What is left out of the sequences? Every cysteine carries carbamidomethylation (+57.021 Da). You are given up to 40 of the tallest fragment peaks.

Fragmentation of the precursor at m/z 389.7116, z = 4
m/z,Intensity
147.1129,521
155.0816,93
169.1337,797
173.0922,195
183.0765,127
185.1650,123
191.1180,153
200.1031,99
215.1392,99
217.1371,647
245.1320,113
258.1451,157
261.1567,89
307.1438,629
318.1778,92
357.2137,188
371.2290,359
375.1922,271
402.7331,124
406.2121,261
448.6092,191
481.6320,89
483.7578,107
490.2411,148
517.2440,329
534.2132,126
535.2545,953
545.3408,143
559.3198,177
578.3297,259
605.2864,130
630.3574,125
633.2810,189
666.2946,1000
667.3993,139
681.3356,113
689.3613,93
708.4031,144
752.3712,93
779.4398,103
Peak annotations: 147.1129 [y1 +K], 667.3993 [y5], 402.7331 [y6^2 +H], 490.2411 [b4], 752.3712 [b6 +VY], 191.1180 [a2]
Candidates:
#1 AFRDVYHLNRHK (90%)
Modified residues: none; Calculated mass: 1554.8168 Da; Bonds covered: 4 of 11; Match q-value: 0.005; Observed mass: 1554.817 Da

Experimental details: Species in the dataset: Homo sapiens and Mus musculus. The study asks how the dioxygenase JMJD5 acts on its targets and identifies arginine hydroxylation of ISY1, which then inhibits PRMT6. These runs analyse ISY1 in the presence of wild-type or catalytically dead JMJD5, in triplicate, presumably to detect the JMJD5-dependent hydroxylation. Sample details: genotype: JMJD5 catalytically dead mutant. The sample was digested using trypsin. The instrument in this experiment was Orbitrap Fusion Lumos; ions were fragmented by HCD.